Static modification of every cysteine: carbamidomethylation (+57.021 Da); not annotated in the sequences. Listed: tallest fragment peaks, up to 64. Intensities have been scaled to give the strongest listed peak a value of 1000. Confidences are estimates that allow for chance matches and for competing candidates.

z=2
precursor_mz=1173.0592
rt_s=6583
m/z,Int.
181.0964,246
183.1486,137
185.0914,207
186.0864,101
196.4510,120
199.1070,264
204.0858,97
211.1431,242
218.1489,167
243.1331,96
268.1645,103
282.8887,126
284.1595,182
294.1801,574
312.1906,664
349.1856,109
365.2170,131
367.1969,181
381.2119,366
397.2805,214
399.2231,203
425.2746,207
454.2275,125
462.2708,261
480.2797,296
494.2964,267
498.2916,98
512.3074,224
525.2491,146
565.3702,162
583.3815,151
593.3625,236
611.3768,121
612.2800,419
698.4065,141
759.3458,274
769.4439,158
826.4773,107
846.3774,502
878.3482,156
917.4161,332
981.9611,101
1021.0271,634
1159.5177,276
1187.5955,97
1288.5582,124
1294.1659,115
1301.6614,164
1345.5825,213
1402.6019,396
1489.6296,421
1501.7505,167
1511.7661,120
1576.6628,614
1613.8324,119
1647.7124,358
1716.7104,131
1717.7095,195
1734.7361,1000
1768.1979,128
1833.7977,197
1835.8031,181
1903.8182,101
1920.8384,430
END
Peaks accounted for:
181.0964 → int PT-H2O
183.1486 → a2
199.1070 → int PT
211.1431 → b2
218.1489 → y2
294.1801 → b3-H2O
312.1906 → b3
365.2170 → y3
397.2805 → a4
399.2231 → int PTLS
425.2746 → b4
494.2964 → b5-H2O
498.2916 → int PTLSV
512.3074 → b5
525.2491 → y4
583.3815 → a6
593.3625 → b6-H2O
611.3768 → b6
612.2800 → y5
698.4065 → b7
759.3458 → y6
769.4439 → b8
846.3774 → y7
917.4161 → y8
1159.5177 → y10
1288.5582 → y11
1345.5825 → y12
1402.6019 → y13
1489.6296 → y14
1576.6628 → y15
1647.7124 → y16
1716.7104 → y17-H2O
1717.7095 → y17-NH3
1734.7361 → y17
1833.7977 → y18
1903.8182 → y19-NH3
1920.8384 → y19
Suggested sequence: LPTLSVSASSGGENQASFSCFAK, probability 99%
Modified residues: only the fixed ones | Mass error: +1.4 ppm | Explained intensity: 70% | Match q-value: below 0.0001 | Protein: Ig-like domain-containing protein (A0A671USN8)

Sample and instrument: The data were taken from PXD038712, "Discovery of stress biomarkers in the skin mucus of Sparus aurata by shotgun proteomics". The sample was obtained from Sparus aurata. The sample: material: skin mucus; treatment: hypoxia. Proteolytic enzyme: trypsin. The experiment used Q Exactive as its mass spectrometer.